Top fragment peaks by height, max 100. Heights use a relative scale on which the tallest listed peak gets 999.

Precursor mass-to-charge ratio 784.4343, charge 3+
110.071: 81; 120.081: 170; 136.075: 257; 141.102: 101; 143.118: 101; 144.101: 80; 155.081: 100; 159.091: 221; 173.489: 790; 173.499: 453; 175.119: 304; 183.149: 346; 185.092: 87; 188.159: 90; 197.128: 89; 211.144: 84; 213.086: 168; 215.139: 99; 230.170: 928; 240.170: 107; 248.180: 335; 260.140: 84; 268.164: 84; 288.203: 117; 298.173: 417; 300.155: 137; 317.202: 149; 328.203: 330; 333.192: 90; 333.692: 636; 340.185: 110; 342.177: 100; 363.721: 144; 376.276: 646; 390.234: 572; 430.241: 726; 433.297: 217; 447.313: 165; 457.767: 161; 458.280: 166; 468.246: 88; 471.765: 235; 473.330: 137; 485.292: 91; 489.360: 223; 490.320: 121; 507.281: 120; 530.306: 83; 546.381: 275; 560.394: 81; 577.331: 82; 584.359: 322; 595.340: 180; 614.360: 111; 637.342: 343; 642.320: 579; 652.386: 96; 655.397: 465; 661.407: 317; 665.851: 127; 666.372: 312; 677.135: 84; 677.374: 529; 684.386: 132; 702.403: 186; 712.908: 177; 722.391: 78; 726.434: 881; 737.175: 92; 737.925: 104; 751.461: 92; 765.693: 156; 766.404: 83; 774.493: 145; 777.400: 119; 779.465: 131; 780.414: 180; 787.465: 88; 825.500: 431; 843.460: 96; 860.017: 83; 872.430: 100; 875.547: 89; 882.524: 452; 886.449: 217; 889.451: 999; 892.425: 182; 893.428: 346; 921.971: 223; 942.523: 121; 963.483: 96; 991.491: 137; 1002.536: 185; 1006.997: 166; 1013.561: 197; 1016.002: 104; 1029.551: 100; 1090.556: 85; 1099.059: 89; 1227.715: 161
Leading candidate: [TMT6plex]-SPAVAAVGPIEQLPDFNQIR
ID confidence: 99%
Other possibilities: none found
Elemental formula: C103[13C]4H172N27[15N]O31 | Intensity explained: 29% | Backbone bonds with an ion: 13 of 19 | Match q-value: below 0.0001 | Observed mass: 2350.281 Da | Order not fixed by the main ion series: P2-A3, P9-Q12, P14-D15, N17-Q18
What each peak is: 175.119 (y1); 288.203 (y2); 530.306 (y4); 677.374 (y5); 889.451 (y7); 1002.536 (y8); 317.202 (b1); 485.292 (b3); 584.359 (b4); 655.397 (b5); 726.434 (b6); 825.500 (b7); 882.524 (b8); 872.430 (y7-NH3); 268.164 (PAV internal); 340.185 (PIE internal); 468.246 (PIEQ internal); 120.081 (imm(F)); 230.170 (tag ion)

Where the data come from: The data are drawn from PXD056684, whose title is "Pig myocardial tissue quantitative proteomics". The sample under study is from Sus scrofa domesticus. Digestion enzyme: trypsin. MS instrument: Orbitrap Fusion | fragmentation: HCD.